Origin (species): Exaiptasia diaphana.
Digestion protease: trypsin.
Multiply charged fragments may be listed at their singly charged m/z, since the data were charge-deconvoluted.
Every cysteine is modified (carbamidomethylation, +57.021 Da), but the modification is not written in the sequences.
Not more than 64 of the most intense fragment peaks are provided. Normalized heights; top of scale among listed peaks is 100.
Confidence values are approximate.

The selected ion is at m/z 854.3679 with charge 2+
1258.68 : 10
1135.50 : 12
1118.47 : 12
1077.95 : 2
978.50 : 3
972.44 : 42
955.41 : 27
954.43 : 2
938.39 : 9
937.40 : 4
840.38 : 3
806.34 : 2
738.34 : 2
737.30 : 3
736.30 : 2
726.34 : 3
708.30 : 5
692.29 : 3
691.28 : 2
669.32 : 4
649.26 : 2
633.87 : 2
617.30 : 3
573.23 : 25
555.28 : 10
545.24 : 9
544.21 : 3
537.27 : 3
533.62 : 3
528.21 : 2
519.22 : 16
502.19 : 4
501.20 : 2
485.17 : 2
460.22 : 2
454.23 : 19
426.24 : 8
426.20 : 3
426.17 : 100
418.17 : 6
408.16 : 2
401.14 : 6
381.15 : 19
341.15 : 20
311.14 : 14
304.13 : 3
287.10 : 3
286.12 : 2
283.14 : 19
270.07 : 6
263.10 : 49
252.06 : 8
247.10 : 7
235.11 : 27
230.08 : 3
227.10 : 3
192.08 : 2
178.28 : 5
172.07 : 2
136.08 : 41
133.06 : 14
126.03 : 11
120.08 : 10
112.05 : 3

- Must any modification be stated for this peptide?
  None to report.

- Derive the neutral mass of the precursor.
  1706.721 Da; that is (m/z − 1.00728) times 2.

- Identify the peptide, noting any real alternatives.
  DFYFYPENITNGNN
Reliability: confident
Other contenders: none found

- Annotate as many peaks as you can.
  133.06 (y1), 247.10 (y2), 304.13 (y3), 418.17 (y4), 519.22 (y5), 972.44 (y9), 1135.50 (y10), 263.10 (b2), 426.17 (b3), 573.23 (b4), 736.30 (b5), 230.08 (y2-NH3), 286.12 (y3-H2O), 287.10 (y3-NH3), 401.14 (y4-NH3), 501.20 (y5-H2O), 502.19 (y5-NH3), 954.43 (y9-H2O), 955.41 (y9-NH3), 1118.47 (y10-NH3), 408.16 (b3-H2O), 235.11 (a2), 545.24 (a4), 708.30 (a5), 172.07 (NG internal), 227.10 (PE internal), 283.14 (FY-CO internal), 311.14 (FY internal), 341.15 (PEN internal), 454.23 (PENI internal), 555.28 (PENIT internal), 669.32 (PENITN internal), 120.08 (imm. F), 136.08 (imm. Y)

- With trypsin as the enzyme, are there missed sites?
  None present.